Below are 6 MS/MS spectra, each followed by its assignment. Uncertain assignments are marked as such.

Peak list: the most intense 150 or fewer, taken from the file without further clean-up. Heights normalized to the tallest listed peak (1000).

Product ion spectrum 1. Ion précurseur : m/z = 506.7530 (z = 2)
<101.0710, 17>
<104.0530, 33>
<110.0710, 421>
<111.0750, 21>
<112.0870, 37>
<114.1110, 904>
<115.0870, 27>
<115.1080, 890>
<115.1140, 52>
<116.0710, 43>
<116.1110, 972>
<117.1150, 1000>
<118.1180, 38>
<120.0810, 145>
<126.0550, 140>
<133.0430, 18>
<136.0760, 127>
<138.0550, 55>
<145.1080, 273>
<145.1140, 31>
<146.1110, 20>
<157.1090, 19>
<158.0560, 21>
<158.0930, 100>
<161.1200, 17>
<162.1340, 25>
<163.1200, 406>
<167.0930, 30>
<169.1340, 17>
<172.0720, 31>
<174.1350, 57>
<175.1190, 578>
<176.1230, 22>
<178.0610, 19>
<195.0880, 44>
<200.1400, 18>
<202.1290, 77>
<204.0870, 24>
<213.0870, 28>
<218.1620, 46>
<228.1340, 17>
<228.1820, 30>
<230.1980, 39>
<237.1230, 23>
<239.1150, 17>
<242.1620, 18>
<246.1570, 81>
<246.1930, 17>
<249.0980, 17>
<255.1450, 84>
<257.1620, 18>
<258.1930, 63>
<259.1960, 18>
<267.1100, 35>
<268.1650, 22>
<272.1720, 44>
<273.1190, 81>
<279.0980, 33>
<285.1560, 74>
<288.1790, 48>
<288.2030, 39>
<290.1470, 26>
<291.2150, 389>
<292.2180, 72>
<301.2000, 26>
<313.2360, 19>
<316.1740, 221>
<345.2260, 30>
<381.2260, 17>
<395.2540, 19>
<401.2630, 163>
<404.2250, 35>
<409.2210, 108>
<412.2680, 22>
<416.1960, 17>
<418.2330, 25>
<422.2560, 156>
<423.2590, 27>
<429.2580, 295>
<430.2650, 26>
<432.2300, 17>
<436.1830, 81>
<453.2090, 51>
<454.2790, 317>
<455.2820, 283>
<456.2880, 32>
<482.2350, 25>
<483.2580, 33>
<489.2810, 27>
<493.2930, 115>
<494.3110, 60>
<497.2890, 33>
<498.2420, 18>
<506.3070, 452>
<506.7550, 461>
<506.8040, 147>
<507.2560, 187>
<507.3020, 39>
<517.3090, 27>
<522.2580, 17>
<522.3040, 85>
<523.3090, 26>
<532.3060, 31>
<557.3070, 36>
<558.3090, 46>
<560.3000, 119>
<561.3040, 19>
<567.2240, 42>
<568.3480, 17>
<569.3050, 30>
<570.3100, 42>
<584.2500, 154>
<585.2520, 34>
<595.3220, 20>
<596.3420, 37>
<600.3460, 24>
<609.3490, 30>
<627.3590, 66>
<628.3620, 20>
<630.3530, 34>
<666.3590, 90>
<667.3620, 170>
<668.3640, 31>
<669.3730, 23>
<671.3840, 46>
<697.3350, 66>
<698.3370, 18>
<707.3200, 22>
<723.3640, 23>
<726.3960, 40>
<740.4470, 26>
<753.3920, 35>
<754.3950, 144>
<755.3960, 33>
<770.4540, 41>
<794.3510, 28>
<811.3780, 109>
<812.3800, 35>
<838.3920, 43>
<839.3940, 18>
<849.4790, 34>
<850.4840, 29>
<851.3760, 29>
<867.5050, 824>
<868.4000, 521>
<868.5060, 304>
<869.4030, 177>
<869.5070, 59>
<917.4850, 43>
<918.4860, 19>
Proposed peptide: no confident match

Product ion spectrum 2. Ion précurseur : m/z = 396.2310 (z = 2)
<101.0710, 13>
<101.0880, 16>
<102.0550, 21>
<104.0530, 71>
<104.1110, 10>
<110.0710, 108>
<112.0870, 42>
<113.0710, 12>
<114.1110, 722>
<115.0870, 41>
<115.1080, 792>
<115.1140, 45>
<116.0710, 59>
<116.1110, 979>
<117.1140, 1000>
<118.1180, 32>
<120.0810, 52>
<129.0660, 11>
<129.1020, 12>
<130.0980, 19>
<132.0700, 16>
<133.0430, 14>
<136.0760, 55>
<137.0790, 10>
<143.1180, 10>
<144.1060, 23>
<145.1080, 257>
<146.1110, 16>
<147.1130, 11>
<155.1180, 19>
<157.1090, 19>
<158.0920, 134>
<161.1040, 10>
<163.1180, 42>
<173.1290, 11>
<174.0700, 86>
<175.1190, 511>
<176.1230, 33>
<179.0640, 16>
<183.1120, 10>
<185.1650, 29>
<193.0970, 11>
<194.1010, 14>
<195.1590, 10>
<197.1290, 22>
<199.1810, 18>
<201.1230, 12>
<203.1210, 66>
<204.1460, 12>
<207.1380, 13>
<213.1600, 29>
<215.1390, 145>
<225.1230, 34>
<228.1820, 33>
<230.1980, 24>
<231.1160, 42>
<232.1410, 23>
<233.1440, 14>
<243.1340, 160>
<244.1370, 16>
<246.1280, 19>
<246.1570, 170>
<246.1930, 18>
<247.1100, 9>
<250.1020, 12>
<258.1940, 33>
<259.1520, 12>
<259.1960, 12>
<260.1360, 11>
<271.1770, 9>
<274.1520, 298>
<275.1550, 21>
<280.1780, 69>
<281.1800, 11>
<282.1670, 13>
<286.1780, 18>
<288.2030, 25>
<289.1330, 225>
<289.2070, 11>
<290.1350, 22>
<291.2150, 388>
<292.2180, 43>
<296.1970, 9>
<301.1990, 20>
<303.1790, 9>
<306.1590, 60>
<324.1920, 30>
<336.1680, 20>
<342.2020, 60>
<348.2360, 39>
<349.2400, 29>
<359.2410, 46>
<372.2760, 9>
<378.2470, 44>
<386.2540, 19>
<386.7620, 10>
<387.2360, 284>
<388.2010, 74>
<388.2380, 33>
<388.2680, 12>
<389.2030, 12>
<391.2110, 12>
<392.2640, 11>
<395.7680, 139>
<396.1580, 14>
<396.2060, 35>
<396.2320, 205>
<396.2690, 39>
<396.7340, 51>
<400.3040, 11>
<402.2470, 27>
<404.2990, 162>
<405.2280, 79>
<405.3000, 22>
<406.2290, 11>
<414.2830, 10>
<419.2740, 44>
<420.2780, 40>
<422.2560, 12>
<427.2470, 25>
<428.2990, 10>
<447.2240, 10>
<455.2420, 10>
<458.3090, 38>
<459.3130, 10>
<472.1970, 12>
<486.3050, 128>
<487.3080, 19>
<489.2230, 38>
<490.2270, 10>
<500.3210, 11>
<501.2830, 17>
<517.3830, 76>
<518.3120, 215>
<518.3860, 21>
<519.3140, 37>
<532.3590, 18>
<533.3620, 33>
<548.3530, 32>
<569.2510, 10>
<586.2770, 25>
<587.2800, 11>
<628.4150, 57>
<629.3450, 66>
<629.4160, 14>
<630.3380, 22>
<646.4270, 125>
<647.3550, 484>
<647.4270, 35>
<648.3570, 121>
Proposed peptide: no peptide assigned

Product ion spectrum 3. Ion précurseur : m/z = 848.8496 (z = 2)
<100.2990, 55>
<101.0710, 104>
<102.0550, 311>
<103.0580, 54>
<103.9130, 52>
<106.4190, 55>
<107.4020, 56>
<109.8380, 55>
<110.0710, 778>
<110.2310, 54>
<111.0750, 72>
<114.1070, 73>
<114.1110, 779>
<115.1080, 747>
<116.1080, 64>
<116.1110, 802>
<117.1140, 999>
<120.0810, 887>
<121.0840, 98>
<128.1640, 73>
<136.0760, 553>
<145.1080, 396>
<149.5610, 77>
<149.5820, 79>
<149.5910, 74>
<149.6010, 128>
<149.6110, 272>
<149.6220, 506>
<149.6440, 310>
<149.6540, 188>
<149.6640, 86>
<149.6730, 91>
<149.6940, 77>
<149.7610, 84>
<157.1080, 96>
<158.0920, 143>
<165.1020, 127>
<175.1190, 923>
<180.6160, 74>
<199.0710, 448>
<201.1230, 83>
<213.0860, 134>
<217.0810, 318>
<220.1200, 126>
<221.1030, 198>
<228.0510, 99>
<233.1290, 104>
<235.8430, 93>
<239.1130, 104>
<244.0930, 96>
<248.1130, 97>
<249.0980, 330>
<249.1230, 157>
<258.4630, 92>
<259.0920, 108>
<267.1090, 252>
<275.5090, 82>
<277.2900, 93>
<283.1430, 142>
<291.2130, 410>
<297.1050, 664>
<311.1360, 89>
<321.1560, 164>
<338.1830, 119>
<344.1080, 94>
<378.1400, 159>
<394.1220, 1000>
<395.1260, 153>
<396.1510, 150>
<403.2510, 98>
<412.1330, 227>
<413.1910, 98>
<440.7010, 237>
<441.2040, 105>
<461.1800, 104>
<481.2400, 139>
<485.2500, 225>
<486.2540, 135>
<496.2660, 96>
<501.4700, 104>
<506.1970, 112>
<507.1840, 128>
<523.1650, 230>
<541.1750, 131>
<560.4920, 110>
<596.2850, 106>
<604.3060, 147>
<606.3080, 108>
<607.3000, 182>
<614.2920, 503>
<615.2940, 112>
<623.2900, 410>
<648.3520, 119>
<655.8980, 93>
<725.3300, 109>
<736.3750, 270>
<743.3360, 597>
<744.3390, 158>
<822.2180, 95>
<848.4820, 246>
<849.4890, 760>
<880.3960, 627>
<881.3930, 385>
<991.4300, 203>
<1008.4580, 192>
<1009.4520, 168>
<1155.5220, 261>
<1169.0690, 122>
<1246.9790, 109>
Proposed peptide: unidentified

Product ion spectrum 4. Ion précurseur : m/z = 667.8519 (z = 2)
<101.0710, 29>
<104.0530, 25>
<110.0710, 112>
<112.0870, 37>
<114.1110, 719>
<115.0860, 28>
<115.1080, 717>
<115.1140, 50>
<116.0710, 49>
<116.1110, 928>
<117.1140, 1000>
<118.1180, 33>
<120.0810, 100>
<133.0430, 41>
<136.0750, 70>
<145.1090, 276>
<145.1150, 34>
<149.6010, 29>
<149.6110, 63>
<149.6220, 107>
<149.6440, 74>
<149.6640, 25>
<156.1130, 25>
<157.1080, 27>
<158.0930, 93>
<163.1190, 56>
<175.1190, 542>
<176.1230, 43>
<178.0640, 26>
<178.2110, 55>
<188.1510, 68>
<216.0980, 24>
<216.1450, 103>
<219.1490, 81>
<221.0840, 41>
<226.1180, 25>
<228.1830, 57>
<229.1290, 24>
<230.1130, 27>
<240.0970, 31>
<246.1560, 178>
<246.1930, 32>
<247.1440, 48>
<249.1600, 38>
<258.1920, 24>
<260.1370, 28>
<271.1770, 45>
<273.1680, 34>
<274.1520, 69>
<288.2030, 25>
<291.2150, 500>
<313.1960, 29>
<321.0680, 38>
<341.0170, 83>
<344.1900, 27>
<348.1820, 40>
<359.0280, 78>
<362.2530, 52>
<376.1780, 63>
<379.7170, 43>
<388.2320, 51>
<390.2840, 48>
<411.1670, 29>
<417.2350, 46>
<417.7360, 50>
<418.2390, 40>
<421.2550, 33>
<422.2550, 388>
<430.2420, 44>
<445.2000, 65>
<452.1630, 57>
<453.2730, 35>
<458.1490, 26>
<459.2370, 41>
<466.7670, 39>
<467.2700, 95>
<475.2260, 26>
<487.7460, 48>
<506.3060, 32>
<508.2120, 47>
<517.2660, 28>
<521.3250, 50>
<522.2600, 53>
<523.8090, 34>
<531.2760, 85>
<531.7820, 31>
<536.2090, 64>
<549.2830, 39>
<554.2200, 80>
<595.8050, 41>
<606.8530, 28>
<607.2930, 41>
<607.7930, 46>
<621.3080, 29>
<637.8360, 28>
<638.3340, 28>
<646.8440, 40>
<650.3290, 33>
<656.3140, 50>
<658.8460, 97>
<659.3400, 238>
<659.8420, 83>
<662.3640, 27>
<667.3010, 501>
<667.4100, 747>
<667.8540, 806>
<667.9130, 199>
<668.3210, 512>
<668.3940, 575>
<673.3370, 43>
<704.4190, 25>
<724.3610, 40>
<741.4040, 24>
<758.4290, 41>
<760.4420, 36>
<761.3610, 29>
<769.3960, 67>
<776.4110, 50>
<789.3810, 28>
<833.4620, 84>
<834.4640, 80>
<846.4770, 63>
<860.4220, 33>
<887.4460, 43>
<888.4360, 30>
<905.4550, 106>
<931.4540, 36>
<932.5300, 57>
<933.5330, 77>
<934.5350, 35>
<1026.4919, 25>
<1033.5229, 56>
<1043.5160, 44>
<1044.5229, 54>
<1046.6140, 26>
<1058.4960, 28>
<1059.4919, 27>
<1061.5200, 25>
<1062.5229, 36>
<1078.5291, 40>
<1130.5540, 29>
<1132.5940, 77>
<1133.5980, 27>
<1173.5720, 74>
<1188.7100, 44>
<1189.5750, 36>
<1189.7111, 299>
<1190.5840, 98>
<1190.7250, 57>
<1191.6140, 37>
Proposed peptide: [+144.1021]-ERENLMGSVR, 0.95
Calculated mass: 1333.6894 Da; Error: -0.1 ppm; Protein match: Golgi SNAP receptor complex member 1 (Gosr1, O88630); Order taken from the database: none
Fragment matches: imm M 104.0530, imm R-NH3 112.0870, tag reporter 114.1110, tag reporter 115.1080, tag reporter 115.1140, tag reporter 116.1110, tag reporter 117.1140, tag reporter isotope 118.1180, intact tag 145.1090, y(1)-H2O 157.1080, y(1)-NH3 158.0930, y(1) 175.1190, y(1) isotope 176.1230, a(1) 246.1560, b(1) 274.1520, y(3)-NH3 344.1900, b(6)^2 459.2370, b(7)^2 487.7460, b(8)-H2O^2 522.2600, y(9)^2 531.2760, y(9)^2 isotope 531.7820, y(5) 549.2830, b(4)-NH3 656.3140, p-H2O^2 658.8460, p-NH3^2 659.3400, p-NH3^2 isotope 659.8420, y(6) 662.3640, p^2 667.8540, b(4) 673.3370, b(5)-NH3 769.3960, y(7) 776.4110, y(8)-H2O 887.4460, y(8)-NH3 888.4360, y(8) 905.4550, a(8) 1033.5229, b(8)-H2O 1043.5160, y(9)-NH3 1044.5229, b(8) 1061.5200

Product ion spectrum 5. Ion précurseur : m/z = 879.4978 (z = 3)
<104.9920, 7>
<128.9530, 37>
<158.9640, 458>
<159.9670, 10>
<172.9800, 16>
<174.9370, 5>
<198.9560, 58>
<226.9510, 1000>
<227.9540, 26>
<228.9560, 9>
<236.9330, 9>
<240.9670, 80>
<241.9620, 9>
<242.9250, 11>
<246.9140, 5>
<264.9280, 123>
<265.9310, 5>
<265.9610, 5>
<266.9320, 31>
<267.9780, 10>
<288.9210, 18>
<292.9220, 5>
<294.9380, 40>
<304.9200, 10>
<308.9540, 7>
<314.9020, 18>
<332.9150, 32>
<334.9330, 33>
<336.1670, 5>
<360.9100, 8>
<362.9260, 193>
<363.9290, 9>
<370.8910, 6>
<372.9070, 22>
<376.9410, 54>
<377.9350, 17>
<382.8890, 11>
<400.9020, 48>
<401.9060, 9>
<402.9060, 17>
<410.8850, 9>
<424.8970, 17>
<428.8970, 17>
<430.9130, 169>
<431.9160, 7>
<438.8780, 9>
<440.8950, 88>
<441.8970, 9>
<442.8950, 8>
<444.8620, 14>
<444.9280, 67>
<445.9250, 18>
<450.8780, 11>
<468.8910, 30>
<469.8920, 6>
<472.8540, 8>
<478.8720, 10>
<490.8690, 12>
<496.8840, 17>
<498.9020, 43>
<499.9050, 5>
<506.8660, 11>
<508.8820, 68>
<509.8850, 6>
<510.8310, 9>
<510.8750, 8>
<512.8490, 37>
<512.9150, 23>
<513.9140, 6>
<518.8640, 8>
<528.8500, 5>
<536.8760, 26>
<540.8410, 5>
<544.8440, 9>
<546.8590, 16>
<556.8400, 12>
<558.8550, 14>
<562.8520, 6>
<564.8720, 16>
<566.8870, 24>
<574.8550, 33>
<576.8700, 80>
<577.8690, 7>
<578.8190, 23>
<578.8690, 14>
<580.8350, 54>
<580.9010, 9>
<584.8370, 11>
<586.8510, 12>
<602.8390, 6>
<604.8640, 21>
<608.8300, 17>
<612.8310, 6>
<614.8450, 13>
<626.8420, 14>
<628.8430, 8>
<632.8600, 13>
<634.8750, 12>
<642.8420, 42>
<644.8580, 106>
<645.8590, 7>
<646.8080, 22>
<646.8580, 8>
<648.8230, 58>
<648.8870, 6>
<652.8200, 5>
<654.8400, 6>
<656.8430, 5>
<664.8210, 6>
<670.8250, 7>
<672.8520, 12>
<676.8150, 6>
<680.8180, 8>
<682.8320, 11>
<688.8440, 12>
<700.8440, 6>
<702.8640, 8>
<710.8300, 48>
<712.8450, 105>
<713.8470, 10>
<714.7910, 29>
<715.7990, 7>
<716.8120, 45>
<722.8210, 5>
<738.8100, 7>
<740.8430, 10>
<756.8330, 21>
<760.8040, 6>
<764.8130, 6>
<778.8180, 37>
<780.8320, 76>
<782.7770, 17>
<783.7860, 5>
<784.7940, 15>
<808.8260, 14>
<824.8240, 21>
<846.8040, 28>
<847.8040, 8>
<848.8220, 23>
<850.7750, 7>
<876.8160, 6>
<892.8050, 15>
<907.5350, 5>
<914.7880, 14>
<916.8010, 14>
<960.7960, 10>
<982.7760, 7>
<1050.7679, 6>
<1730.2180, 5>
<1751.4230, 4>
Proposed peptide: unidentified

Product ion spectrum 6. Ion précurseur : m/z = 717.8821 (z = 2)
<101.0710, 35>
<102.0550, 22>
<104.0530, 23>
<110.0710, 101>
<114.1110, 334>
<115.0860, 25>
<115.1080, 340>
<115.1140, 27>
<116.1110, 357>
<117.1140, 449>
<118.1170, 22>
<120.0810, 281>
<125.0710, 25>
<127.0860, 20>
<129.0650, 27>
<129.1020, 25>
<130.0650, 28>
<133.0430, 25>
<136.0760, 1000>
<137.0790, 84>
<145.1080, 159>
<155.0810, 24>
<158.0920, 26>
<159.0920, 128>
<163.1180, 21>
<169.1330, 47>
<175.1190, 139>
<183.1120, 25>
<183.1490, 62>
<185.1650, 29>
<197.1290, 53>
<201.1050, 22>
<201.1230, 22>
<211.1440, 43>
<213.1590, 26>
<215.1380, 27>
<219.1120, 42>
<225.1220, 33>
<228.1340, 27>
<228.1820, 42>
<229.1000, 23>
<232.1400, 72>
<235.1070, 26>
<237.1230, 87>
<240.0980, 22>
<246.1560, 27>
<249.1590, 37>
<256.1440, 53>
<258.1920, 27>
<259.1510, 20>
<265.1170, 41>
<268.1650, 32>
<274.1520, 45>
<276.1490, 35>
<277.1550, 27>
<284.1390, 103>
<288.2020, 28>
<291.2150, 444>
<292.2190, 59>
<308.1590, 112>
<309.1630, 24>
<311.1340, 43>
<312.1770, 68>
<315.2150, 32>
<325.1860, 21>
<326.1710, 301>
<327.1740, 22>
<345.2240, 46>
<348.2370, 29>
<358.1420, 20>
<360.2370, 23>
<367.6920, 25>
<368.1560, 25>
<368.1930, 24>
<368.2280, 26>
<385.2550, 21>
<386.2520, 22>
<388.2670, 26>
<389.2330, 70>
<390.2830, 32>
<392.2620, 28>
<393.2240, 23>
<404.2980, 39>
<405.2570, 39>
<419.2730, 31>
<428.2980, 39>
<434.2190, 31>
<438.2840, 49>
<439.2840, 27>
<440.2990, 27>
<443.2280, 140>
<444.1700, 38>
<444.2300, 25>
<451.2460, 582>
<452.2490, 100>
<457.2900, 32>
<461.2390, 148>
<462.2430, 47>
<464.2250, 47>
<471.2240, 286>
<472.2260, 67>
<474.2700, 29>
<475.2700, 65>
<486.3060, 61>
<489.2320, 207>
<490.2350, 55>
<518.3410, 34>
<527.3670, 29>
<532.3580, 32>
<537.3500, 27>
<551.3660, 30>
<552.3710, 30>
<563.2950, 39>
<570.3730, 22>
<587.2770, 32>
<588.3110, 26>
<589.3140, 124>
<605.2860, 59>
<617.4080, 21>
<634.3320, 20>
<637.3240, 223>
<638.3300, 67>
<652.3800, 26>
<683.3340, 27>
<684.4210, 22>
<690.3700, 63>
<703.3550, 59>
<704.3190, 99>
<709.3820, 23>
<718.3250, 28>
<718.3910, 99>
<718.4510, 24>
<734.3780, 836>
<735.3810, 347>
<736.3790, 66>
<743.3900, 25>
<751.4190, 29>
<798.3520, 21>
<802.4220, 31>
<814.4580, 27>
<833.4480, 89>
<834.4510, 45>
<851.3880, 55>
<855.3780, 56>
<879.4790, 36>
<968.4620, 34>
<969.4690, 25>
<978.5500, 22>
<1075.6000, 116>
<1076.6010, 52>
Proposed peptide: unknown

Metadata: The material is from Mus musculus. Sample details: material: sperm; itraq mix: Cmtm4 knockout and wild type. The proteins had been digested by trypsin. The data come from Q Exactive.